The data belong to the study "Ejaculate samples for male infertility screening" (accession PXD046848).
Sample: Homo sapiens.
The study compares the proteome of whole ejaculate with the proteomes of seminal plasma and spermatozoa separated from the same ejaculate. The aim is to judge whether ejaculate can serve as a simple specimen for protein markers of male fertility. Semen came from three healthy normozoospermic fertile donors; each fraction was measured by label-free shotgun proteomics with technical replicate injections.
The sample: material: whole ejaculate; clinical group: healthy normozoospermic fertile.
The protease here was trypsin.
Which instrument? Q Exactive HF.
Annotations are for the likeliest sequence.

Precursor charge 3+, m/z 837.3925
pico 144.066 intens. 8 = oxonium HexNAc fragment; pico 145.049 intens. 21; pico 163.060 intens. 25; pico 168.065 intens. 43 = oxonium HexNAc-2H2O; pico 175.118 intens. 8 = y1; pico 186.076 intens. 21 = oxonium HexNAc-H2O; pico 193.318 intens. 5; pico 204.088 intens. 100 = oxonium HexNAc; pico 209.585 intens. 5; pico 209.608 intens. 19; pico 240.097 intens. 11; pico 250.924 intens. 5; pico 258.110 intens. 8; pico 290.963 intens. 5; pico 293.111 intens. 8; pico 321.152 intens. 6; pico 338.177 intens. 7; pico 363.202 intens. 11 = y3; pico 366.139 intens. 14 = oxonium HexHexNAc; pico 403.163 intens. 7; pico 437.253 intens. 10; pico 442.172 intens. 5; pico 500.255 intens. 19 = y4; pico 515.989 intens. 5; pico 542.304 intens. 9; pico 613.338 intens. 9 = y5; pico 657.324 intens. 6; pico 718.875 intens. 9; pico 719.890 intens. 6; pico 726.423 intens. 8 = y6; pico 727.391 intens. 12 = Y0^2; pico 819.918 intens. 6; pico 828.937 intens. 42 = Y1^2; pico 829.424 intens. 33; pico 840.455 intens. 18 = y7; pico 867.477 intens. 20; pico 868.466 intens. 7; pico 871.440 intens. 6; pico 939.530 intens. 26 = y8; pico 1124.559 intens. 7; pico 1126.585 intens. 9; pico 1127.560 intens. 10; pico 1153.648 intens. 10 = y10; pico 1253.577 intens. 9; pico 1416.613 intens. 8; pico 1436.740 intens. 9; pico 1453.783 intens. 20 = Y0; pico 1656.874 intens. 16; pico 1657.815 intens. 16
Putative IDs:
1. GN(HexNAc2Hex4)ETIVNLIHSTR via the M+2 peak - 90%
PTMs: an N-glycan of composition HexNAc2Hex4 on N2 | Molecular formula: C101H170N22O51 | Matched intensity: 52% | Cleavages seen: 8 of 12 | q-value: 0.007 | Protein: Carboxypeptidase E (CPE, P16870) | Protein positions: 138-150 | Measured neutral mass: 2509.156 Da (M+2 peak) | Residues whose order the peaks leave open: G1-E3, T4-I5, S11-T12